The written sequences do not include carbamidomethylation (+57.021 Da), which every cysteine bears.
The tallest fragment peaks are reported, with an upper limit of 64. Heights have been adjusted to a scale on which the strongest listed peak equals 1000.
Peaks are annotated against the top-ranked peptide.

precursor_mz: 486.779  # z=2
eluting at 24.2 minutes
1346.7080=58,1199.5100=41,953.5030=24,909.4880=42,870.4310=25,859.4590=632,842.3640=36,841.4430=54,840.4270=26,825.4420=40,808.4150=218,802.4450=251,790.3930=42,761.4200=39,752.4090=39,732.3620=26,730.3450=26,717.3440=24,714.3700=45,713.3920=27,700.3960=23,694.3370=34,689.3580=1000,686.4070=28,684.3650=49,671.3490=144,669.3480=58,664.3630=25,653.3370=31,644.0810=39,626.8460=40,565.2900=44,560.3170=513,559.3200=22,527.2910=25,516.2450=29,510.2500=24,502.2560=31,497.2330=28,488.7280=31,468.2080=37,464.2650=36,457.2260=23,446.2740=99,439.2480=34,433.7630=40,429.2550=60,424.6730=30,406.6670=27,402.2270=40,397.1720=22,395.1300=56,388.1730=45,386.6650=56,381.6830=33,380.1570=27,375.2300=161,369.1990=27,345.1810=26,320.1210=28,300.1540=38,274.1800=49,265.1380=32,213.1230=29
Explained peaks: GIE internal = 300.1540, y6²⁺ = 345.1810, y3 = 375.2300, y4 = 446.2740, b5-NH3 = 510.2500, b5 = 527.2910, y5 = 560.3170, y6-H2O = 671.3490, y6 = 689.3580, y7 = 802.4450, y8-H2O = 841.4430, y8 = 859.4590
Best candidate: LGIENATVR
Estimated confidence: very high, 99%
PTMs: none | Chemical formula: C41H73N13O14 | Matched intensity: 59% | Bonds covered: 6 of 8 | Source protein: Phosphoenolpyruvate carboxykinase (ATP) (pckA, A5FK68) | Protein positions: 16-24 | Precursor neutral mass: 971.543 Da | Residues whose order the peaks leave open: T7-R9

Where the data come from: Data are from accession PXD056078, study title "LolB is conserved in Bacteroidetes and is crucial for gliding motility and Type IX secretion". This sample is of Flavobacterium johnsoniae origin. The proteins were cleaved with trypsin. Recorded on timsTOF Pro.